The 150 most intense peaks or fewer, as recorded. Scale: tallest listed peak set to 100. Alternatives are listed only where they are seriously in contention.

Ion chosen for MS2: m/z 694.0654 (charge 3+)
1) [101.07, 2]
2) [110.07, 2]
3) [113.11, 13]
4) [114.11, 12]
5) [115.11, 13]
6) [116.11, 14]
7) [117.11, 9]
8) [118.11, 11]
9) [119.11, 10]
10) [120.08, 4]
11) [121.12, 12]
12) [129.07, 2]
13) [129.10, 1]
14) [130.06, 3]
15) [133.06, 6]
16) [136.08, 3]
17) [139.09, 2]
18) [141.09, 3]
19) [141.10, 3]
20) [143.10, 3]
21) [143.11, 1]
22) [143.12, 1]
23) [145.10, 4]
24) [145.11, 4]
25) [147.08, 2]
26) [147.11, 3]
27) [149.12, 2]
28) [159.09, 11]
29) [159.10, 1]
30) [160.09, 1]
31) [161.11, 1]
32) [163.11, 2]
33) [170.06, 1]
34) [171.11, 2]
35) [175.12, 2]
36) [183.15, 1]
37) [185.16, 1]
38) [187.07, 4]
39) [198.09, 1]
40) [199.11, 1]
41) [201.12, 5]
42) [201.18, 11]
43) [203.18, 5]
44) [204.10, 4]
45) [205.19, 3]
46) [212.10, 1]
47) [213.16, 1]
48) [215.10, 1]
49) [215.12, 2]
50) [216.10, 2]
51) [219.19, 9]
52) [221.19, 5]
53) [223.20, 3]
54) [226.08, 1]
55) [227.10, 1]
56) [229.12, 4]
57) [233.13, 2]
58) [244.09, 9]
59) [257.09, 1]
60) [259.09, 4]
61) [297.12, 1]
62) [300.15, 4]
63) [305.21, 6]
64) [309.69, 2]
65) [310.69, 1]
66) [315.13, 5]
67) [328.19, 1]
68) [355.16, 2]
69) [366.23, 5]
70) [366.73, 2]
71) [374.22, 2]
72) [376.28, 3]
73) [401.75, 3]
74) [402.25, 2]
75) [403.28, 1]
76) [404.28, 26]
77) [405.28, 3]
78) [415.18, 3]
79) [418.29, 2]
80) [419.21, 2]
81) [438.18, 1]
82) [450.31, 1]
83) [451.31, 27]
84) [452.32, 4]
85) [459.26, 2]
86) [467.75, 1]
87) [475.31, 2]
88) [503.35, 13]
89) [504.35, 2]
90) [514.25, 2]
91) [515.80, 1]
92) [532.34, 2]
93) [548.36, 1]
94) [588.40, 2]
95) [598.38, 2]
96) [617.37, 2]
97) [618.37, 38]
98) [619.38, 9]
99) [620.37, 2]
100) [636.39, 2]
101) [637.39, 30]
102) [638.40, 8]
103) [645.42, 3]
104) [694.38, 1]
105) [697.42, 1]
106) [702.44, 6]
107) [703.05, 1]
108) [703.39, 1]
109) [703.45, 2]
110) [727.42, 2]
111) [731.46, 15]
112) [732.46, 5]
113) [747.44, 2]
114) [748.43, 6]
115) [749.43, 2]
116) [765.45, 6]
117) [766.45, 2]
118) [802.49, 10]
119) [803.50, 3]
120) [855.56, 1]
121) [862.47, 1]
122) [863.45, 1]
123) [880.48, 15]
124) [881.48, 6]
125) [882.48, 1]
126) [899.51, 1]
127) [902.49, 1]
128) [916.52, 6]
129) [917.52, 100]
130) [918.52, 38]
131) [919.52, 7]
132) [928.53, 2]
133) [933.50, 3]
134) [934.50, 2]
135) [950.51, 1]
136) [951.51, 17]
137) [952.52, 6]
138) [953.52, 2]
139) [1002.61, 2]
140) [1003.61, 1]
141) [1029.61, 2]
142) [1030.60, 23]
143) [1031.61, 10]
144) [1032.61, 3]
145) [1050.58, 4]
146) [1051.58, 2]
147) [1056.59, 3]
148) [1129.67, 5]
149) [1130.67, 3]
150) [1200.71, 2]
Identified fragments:
mz,ion
101.07,Imm-Q
113.11,tag reporter
114.11,tag reporter
115.11,tag reporter
116.11,tag reporter
117.11,tag reporter
118.11,tag reporter
119.11,tag reporter
121.12,tag reporter
143.12,VA-CO internal
159.09,Imm-W
160.09,Imm-W 13C
171.11,VA internal
185.16,IV-CO internal
187.07,AD internal
201.12,DL-CO internal
213.16,IV internal
215.10,VD internal
216.10,DQ-CO internal
229.12,DL internal
244.09,DQ internal
300.15,DLA internal
305.21,whole tag
310.69,y2-NH3(2+)
315.13,ADQ internal
328.19,VDL internal
376.28,a1
404.28,b1
405.28,b1 13C
415.18,DLAD internal
451.31,y1
452.32,y1 13C
467.75,y5-NH3(2+)
503.35,b2
504.35,b2 13C
618.37,b3
619.38,b3 13C
637.39,y2
638.40,y2 13C
731.46,b4
732.46,b4 13C
747.44,y3-H2O
748.43,y3-NH3
749.43,y3-NH3 13C
765.45,y3
766.45,y3 13C
802.49,b5
803.50,b5 13C
862.47,y4-H2O
863.45,y4-NH3
880.48,y4
881.48,y4 13C
882.48,y4 13C2
899.51,b6-H2O
917.52,b6
918.52,b6 13C
919.52,b6 13C2
933.50,y5-H2O
951.51,y5
952.52,y5 13C
953.52,y5 13C2
1002.61,a7
1003.61,a7 13C
1030.60,b7
1031.61,b7 13C
1032.61,b7 13C2
1050.58,y6
1051.58,y6 13C
1129.67,b8
1130.67,b8 13C
1200.71,b9
ID: (+304.21)-VVDLADIVADQWK(+304.21) 0.99
Chemical formula: C81[13C]14H154N22[15N]2O27
Cleavages seen: 12 of 12
Source protein: Glyceraldehyde-3-phosphate dehydrogenase (CFC21_017810, A0A9R1J303)
Protein positions: 389-401
Neutral mass: 2079.174 Da
Order taken from the database: none
Probably co-isolated: (+304.21)-VALNPEQWLEFK(+304.21) [z=3] - b2 475.31, b3 588.40, y2 598.38, b4 702.44, y3 727.42, b6 928.53, b7 1056.59

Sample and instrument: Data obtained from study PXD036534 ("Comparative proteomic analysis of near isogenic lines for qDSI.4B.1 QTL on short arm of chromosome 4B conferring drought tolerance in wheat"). The sample was sourced from Triticum aestivum. Recorded for this sample: strain: near-isogenic line pair qDSI.4B.1-8; material: flag leaf; time: 7 days after anthesis; fraction: 8. For digestion, trypsin was used. Data acquired on Q Exactive HF.